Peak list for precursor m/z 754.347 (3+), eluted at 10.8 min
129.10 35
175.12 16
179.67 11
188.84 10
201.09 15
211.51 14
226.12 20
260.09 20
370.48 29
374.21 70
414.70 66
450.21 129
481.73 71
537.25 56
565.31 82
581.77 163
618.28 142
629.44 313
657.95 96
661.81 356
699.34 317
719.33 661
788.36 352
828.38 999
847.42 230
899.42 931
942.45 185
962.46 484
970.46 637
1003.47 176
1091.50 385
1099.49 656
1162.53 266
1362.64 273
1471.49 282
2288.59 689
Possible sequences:
#1 RVEGEGAEAAEAEDKTEDQAR [99%]
Theoretical neutral mass: 2260.0204 Da | Matched intensity: 68% | Cleavages seen: 12 of 20 | Precursor neutral mass: 2260.019 Da | Order not shown by the fragments: R1-A7, E17-D18, Q19-A20
Fragment assignments:
| m/z | ion |
|---|---|
| 175.12 | y1 |
| 201.09 | internal AE |
| 374.21 | y3 |
| 414.70 | b8^2 |
| 450.21 | b9^2 |
| 481.73 | y8^2 |
| 537.25 | y9-18^2 |
| 581.77 | y10^2 |
| 618.28 | y5 |
| 699.34 | b7 |
| 719.33 | y6 |
| 828.38 | b8 |
| 847.42 | y7 |
| 899.42 | b9 |
| 962.46 | y8 |
| 970.46 | b10 |
| 1091.50 | y9 |
| 1099.49 | b11 |
| 1162.53 | y10 |

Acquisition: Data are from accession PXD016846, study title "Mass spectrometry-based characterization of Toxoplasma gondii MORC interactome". Organisms in this study: Toxoplasma gondii RH and Toxoplasma gondii PRU. Conditions of this sample: genotype: HA-Flag-tagged MORC, ku80 knockout; material: parasite cell extract, affinity purified eluate gel band; treatment: anti-FLAG pull-down of MORC. Protease for the digest: trypsin.